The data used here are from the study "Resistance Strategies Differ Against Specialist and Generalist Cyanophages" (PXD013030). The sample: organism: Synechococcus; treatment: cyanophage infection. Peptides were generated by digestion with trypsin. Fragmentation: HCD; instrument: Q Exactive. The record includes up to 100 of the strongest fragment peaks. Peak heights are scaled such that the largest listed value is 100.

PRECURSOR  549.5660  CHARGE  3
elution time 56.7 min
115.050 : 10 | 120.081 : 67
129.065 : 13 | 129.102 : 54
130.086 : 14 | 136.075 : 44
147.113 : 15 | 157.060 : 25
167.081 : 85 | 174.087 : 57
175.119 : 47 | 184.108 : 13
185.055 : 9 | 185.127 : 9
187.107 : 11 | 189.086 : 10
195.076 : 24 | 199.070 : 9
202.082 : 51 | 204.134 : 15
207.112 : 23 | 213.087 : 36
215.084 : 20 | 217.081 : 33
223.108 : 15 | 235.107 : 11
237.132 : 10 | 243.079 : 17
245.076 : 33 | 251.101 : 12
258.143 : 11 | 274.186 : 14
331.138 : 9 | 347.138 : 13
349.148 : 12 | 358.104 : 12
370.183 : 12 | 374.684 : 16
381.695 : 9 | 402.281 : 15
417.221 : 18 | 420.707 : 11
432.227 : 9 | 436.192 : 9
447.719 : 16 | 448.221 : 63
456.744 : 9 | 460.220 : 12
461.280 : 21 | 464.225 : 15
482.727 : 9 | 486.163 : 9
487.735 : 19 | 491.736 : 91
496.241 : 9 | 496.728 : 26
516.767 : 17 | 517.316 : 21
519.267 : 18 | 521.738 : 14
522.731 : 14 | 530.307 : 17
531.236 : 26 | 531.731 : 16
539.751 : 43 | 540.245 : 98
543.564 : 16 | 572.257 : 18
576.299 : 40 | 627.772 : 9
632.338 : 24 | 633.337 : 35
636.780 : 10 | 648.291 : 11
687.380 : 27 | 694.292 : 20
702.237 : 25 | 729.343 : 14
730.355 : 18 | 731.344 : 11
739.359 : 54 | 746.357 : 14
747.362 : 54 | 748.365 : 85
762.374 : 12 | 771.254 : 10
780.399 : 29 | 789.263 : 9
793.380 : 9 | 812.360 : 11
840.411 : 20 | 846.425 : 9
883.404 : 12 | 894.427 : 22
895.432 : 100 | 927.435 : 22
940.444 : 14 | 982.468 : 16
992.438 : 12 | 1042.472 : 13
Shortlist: {"QMDETDSTYDK[+57.0215]EK": "70%"}
Precursor neutral mass: 1645.676 Da
Matched peaks: y1-H2O at 129.102; y1-NH3 at 130.086; immonium Y at 136.075; y1 at 147.113; b2-NH3 at 243.079; y2-H2O at 258.143; a3 at 347.138; b3-NH3 at 358.104; y5^2 at 370.183; y6^2 at 420.707; y3 at 461.280; y7^2 at 464.225; b4-H2O at 486.163; y8^2 at 521.738; p-H2O^3 at 543.564; y9^2 at 572.257; y4 at 576.299; y10-H2O^2 at 627.772; y10^2 at 636.780; y11^2 at 694.292; b6-H2O at 702.237; y5 at 739.359; b7-H2O at 789.263; y6 at 840.411; y7 at 927.435; y8 at 1042.472